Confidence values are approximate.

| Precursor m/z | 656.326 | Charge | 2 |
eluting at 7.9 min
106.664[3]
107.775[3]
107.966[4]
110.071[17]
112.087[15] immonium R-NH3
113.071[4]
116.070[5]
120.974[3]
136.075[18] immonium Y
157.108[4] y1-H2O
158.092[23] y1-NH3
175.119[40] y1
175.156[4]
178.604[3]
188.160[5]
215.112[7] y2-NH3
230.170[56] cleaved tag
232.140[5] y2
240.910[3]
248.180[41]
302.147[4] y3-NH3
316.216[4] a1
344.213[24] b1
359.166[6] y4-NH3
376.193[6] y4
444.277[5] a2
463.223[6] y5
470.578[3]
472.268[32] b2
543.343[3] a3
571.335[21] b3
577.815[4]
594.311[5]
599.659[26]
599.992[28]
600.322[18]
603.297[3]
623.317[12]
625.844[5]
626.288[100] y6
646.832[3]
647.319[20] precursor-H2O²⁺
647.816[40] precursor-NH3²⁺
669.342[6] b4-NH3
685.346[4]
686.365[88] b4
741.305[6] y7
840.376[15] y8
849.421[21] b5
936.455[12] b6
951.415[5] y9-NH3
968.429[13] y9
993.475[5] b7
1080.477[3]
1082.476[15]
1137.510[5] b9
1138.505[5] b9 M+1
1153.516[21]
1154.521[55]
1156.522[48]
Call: [TMT6plex]-NQVDYSGSGR
Chance of being right: 99%
Competing matches: none found
Modifications: a TMT 6/10/11-plex tag on the N-terminus; Chemical formula: C51[13C]4H87N16[15N]O20; Calculated mass: 1310.6418 Da; Matched intensity: 64%; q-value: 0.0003; Precursor neutral mass: 1310.637 Da

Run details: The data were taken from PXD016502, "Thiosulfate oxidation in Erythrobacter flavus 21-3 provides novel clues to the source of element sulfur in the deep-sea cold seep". Species: Qipengyuania flava. Sample details: strain: 21-3; genome: CP032228; material: cells; genotype: wild type; medium: 2216E marine broth in artificial seawater. Cleavage enzyme: trypsin. Acquired on Q Exactive Plus with HCD.